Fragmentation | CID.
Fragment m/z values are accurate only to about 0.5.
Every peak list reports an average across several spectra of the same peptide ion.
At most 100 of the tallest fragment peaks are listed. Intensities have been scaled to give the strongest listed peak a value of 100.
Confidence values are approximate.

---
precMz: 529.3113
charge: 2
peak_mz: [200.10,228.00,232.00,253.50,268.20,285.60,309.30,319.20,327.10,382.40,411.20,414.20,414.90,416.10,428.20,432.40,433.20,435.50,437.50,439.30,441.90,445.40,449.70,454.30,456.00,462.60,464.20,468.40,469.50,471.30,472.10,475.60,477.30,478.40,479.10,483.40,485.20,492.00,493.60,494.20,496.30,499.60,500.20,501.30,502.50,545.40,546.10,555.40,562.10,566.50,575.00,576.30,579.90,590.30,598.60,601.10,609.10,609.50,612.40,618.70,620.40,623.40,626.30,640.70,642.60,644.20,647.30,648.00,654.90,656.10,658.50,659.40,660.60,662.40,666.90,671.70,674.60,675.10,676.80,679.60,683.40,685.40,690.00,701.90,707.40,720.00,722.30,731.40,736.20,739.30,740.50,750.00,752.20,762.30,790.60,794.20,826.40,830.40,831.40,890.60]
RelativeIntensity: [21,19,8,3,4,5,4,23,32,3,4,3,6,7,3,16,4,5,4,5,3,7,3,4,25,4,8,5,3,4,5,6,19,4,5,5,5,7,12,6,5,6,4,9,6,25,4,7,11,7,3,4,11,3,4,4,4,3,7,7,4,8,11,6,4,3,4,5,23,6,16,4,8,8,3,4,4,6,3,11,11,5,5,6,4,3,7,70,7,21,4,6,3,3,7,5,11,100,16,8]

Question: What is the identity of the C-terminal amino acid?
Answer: R (arginine).

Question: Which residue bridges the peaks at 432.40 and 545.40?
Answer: The separation is 113.00, consistent with leucine or isoleucine (L/I) at residue mass 113.08.

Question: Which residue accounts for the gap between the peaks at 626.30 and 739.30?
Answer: Between the peaks lies a gap of 113.00, matching leucine or isoleucine (L/I), for which the residue mass is 113.08.

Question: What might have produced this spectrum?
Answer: NIVWILSGR
Estimated confidence: 99%
Could also be: -

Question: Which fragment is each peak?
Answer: a2 = 200.10, b2 = 228.00, y2 = 232.00, y3 = 319.20, b3 = 327.10, y4-H2O = 414.20, y4 = 432.40, y4 M+1 = 433.20, y5 = 545.40, b5 = 626.30, b6-NH3 = 722.30, y6 = 731.40, b6 = 739.30, b7 = 826.40, y7 = 830.40, y7 M+1 = 831.40

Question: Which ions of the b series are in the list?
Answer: b2, b3, b5, b6 and b7.

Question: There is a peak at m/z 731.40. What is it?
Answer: The peak at m/z 731.40 is y6: the last 6 residues (WILSGR), charge 1+.

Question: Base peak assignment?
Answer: mz=830.40; ion=y7; description=the last 7 residues (VWILSGR), charge 1+

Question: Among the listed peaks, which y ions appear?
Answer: y2, y3, y4, y5, y6 and y7.